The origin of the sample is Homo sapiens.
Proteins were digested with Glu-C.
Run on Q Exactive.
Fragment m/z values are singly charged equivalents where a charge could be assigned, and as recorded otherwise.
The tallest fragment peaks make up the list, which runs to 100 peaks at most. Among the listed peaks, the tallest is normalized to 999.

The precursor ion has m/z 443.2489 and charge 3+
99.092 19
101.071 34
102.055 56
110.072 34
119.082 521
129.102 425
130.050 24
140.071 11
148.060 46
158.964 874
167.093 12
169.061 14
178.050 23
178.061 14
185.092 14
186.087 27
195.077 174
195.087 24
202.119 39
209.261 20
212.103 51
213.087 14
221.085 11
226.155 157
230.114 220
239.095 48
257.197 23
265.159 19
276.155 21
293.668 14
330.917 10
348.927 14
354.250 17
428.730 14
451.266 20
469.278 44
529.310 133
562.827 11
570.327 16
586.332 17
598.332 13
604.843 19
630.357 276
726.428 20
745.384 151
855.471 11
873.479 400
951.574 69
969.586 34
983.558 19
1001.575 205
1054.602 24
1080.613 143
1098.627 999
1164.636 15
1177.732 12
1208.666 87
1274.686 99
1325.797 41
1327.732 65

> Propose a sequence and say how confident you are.
TQPKKDTPRKE
Confidence: 99%

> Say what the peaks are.
ion	m/z
immonium Q	101.071
immonium E	102.055
y(1)-18	130.050
y(1)	148.060
a(2)	202.119
b(2)-18	212.103
b(2)-17	213.087
internal PK	226.155
b(2)	230.114
internal KK	257.197
y(4)^2	265.159
y(2)	276.155
internal PKK	354.250
y(7)-17^2	428.730
internal PKKD	469.278
y(4)	529.310
internal PKKDT	570.327
y(10)-18^2	604.843
y(5)	630.357
y(6)	745.384
y(7)-18	855.471
y(7)	873.479
y(8)-18	983.558
y(8)	1001.575
y(9)-18	1080.613
y(9)	1098.627
y(10)-18	1208.666
precursor	1327.732

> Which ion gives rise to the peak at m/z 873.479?
At m/z 873.479 the ion is y(7), which denotes the last 7 residues (KDTPRKE), charge 1+.

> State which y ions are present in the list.
y1, y2, y4, y5, y6, y7, y8 and y9.

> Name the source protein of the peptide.
Elongation factor 1-gamma (EEF1G, P26641), residues 224 to 234.